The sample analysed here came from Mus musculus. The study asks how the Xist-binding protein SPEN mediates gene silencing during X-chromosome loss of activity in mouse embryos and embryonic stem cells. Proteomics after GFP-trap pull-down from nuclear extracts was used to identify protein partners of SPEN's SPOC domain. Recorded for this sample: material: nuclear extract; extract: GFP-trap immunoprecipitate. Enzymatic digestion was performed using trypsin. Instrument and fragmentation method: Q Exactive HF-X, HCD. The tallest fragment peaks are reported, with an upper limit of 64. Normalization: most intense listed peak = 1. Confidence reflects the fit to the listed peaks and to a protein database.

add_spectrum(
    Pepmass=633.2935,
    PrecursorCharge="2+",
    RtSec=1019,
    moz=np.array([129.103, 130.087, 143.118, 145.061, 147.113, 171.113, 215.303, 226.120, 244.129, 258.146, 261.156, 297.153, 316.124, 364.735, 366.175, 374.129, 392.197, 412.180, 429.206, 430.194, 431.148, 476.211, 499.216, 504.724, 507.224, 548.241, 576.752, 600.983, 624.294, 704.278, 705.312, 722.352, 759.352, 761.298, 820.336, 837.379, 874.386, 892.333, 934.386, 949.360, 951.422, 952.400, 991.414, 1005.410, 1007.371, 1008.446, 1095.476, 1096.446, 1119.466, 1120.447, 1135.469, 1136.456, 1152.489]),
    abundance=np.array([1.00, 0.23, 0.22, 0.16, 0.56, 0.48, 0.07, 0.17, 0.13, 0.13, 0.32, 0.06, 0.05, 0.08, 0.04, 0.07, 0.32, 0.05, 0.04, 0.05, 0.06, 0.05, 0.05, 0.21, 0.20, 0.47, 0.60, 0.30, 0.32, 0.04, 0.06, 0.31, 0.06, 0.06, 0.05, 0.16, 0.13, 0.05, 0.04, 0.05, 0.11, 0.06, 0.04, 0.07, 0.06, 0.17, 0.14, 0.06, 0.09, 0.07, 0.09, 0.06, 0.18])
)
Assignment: LGSGNDSKDMNK - 99%
PTMs: none; Molecular formula: C49H84N16O21S; Mass error: +0.5 ppm; Intensity explained: 81%; Bonds covered: 10 of 11; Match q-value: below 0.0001; From protein: Inactive histone-lysine N-methyltransferase 2E (Kmt2e, Q3UG20); Residues: 307-318; Organism: Mus musculus; Precursor neutral mass: 1264.572 Da; Order taken from the database: S7-K8
Peak annotations: 129.103 is y1-H2O; 130.087 is y1-NH3; 143.118 is a2; 145.061 is int(GS); 147.113 is y1; 171.113 is b2; 244.129 is y2-NH3; 258.146 is b3; 261.156 is y2; 297.153 is b4-H2O; 316.124 is int(GSGN); 374.129 is int(SGND); 392.197 is y3; 412.180 is b5-NH3; 429.206 is b5; 476.211 is y8++; 504.724 is y9++; 507.224 is y4; 548.241 is y10++; 576.752 is y11++; 624.294 is prec-H2O++; 722.352 is y6; 837.379 is y7; 874.386 is b9; 951.422 is y8; 991.414 is y9-NH3; 1008.446 is y9; 1095.476 is y10; 1119.466 is b11; 1135.469 is y11-NH3; 1152.489 is y11